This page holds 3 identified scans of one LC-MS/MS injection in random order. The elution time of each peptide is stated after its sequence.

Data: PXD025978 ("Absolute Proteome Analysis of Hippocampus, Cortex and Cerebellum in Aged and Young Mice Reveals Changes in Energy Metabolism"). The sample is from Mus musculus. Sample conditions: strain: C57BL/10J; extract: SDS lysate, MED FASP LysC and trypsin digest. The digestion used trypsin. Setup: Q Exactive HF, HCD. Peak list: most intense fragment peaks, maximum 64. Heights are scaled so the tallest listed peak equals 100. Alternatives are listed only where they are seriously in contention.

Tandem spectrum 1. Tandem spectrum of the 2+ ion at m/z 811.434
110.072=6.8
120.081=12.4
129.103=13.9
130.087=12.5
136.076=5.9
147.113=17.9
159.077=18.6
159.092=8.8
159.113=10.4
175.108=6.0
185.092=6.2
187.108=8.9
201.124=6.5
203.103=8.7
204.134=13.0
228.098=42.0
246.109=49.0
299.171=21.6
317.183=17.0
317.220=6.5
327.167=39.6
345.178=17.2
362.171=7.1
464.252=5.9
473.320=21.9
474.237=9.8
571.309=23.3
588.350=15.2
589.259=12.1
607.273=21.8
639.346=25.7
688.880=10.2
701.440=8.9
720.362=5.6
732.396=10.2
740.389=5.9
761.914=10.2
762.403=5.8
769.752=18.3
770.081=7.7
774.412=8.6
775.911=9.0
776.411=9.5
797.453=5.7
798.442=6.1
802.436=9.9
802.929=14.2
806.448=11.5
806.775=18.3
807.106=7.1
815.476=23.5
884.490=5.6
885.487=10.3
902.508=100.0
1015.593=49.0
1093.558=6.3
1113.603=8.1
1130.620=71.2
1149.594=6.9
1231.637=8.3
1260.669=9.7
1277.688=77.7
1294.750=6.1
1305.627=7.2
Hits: {"TGSVFDISNLDRLGK": "99%"}
Fragment matches:
y1: 147.113
y2: 204.134
y3: 317.220
y4: 473.320
y5: 588.350
y6: 701.440
y7: 815.476
y8: 902.508
y9: 1015.593
y10: 1130.620
y11: 1277.688
y11²⁺: 639.346
y12²⁺: 688.880
y13²⁺: 732.396
b2: 159.077
b3: 246.109
b4: 345.178
b6: 607.273
b7: 720.362
y1-H2O: 129.103
y1-NH3: 130.087
y2-NH3: 187.108
y7-NH3: 798.442
y8-H2O: 884.490
y8-NH3: 885.487
y10-NH3: 1113.603
y11-NH3: 1260.669
b3-H2O: 228.098
b4-H2O: 327.167
b5-H2O: 474.237
b6-H2O: 589.259
a4: 317.183
precursor-H2O²⁺: 802.436
precursor-NH3²⁺: 802.929
int. IS: 201.124
int. VFD: 362.171
imm. F: 120.081
Retention time: 85.5 min

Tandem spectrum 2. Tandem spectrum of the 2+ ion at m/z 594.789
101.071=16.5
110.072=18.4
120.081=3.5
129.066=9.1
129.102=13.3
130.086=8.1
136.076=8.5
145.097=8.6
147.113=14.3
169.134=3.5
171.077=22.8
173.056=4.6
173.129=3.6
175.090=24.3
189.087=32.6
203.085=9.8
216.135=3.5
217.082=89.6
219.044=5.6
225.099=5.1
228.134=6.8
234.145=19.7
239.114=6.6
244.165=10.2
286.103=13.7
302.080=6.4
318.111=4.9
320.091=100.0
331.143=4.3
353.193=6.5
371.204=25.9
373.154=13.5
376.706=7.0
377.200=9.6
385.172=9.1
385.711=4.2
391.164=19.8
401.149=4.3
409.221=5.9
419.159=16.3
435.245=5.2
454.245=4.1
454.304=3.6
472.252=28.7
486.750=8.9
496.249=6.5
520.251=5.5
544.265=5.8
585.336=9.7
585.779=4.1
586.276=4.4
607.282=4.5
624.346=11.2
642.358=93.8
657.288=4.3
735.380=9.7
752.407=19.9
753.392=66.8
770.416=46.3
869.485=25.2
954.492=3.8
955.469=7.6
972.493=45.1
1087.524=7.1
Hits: {"TDCVQGLTHSK": "99%"}
Fragment matches:
y1: 147.113
y2: 234.145
y3: 371.204
y4: 472.252
y5: 585.336
y6: 642.358
y7: 770.416
y7²⁺: 385.711
y8: 869.485
y8²⁺: 435.245
y9: 972.493
y9²⁺: 486.750
y10: 1087.524
y10²⁺: 544.265
b2: 217.082
b3: 320.091
b4: 419.159
y1-H2O: 129.102
y1-NH3: 130.086
y2-H2O: 216.135
y3-H2O: 353.193
y4-H2O: 454.245
y6-H2O: 624.346
y7-H2O: 752.407
y7-NH3: 753.392
y7-H2O²⁺: 376.706
y7-NH3²⁺: 377.200
y9-NH3: 955.469
b3-H2O: 302.080
b4-H2O: 401.149
a2: 189.087
a4: 391.164
precursor-H2O²⁺: 585.779
precursor-NH3²⁺: 586.276
int. CV-CO: 175.090
int. CV: 203.085
int. DC: 219.044
int. HS: 225.099
int. VQ: 228.134
int. TH: 239.114
int. DCV: 318.111
int. CVQ: 331.143
int. GLTH: 409.221
imm. Q: 101.071
imm. H: 110.072
Retention time: 43.6 min

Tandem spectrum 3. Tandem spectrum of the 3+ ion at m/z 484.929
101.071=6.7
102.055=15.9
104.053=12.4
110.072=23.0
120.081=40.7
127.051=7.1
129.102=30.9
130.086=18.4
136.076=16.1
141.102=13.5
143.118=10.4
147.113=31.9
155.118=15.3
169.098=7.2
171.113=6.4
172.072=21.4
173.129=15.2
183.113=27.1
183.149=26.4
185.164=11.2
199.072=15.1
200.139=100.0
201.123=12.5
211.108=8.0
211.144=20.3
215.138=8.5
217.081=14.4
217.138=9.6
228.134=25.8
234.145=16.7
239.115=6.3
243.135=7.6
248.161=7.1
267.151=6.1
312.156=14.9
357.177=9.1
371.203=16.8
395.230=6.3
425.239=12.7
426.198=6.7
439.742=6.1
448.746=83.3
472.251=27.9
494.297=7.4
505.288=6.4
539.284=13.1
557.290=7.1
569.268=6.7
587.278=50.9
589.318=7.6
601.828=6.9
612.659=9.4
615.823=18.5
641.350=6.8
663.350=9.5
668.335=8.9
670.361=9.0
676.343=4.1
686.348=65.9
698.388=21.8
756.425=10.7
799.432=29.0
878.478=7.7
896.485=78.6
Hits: {"NLESLPLVDTHSK": "99%"}
Fragment matches:
y1: 147.113
y2: 234.145
y3: 371.203
y4: 472.251
y5: 587.278
y6: 686.348
y7: 799.432
y8: 896.485
y8²⁺: 448.746
y9²⁺: 505.288
b2: 228.134
b3: 357.177
b5: 557.290
y1-H2O: 129.102
y1-NH3: 130.086
y5-H2O: 569.268
y6-H2O: 668.335
y8-H2O: 878.478
y8-H2O²⁺: 439.742
b2-NH3: 211.108
b4-H2O: 426.198
b5-H2O: 539.284
a2: 200.139
int. SL-CO: 173.129
int. SL-H2O: 183.113
int. LP-CO: 183.149
int. ES-H2O: 199.072
int. SL: 201.123
int. LP: 211.144
int. LE-CO: 215.138
int. ES: 217.081
int. TH: 239.115
int. LE: 243.135
int. PLVD: 425.239
int. PLVDTH: 663.350
imm. E: 102.055
imm. H: 110.072
Retention time: 65.7 min